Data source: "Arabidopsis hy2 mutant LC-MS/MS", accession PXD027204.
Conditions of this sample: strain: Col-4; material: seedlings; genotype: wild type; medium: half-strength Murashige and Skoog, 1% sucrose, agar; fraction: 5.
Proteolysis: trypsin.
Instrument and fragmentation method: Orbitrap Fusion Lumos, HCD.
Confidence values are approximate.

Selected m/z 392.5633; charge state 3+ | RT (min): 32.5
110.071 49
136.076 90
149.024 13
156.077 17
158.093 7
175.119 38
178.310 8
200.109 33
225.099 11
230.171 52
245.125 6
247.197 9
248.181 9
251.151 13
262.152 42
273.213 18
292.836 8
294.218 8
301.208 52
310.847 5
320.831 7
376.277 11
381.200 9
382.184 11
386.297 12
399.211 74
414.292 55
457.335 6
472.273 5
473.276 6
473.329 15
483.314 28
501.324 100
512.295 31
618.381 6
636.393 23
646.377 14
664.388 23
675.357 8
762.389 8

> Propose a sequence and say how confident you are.
* [TMT6plex]-AISYLHSR - 99%

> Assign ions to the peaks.
b3 501.324; imm. Y 136.076; y3 399.211; b2 414.292; b1 301.208; tag ion 230.171; imm. H 110.071; y2 262.152; y1 175.119; y3^2 200.109; y4 512.295; b3-18 483.314; a4 636.393; b4 664.388; a1 273.213; a3 473.329; b4-18 646.377; int LH 251.151; a2 386.297; y3-17 382.184; int HS 225.099; y3-18 381.200; y5 675.357; y6 762.389; y1-17 158.093; y2-17 245.125